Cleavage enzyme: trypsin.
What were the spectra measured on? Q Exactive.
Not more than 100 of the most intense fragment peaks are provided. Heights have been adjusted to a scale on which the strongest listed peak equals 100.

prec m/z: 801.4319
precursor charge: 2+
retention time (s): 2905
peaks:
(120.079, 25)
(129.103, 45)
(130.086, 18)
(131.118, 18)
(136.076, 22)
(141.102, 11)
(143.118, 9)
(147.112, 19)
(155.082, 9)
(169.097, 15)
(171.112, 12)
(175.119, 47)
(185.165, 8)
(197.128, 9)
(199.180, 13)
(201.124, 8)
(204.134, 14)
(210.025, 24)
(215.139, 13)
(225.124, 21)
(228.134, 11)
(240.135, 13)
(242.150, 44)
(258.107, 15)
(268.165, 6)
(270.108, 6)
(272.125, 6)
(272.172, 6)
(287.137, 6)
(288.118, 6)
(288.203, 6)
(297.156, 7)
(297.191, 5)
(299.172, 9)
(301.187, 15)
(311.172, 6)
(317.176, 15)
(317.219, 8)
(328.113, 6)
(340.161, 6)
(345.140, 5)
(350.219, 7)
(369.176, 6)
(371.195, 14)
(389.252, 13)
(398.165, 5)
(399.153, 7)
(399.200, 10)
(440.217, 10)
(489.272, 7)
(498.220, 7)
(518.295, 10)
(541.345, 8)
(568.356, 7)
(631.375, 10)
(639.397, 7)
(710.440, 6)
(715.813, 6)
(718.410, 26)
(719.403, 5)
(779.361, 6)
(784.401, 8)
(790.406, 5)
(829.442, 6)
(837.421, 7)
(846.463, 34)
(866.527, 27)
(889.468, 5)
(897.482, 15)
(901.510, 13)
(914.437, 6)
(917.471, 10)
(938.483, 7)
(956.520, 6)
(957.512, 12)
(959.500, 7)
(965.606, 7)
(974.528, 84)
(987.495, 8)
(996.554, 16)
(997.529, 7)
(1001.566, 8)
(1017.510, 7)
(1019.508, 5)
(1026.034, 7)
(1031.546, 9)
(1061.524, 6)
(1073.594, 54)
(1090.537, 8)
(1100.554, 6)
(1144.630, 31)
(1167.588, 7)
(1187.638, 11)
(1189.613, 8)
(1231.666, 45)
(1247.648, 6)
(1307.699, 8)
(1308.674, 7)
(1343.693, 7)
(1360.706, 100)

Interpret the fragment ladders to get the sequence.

Precursor m/z 801.4319 at 2+ works out to 1600.849 Da neutral mass.

y ladder as read from the C-terminus, with water plus a proton (19.018) as the base:
y1 175.119: +156.101 = R
y2 288.203: +113.084 = L/I
y3 389.252: +101.049 = T
y4 518.295: +129.043 = E
y5 631.375: +113.080 = L/I
y6 718.410: +87.035 = S
y7 846.463: +128.053 = Q
y8 974.528: +128.065 = Q
y9 1073.594: +99.066 = V
y10 1144.630: +71.036 = A
y11 1231.666: +87.036 = S
y12 1360.706: +129.040 = E
Going from the last y ion to the whole peptide (MH+): 241.15 = a gap that could be L/I + Q

Start at 1.007 (a proton) and follow the b series from the N-terminus:
b2 242.150: +241.143 = a gap that could be L/I + Q
b3 371.195: +129.045 = E

Reading, N- to C-terminus: [241.143 Da]ESAVQQSLETLR (unresolved stretches are given as masses). Any L could be I.

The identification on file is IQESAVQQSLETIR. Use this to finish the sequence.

- IQ: calculated 241.143, observed 241.143
The whole peptide comes to 1600.842 Da, against 1600.849 measured.

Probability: 0.99
Assigned peaks:
y1+ +R 175.119
y2+ +I 288.203
y3+ +T 389.252
y4+ +E 518.295
y5+ +L 631.375
y6+ +S 718.410
y7+ +Q 846.463
y8+ +Q 974.528
y9+ +V 1073.594
y10+ +A 1144.630
y11+ +S 1231.666
y12+ +E 1360.706
b2+ +IQ 242.150
b3+ +E 371.195
y7-NH3+ 829.442
y8-H2O+ 956.520
b2-NH3+ 225.124
b4-H2O+ 440.217
int. AV-CO 143.118
int. AV 171.112
int. TI-H2O 197.128
int. SL 201.124
int. TI 215.139
int. VQ 228.134
int. QE 258.107
int. ESA-H2O 270.108
int. ESA 288.118
int. AVQ 299.172
int. QES 345.140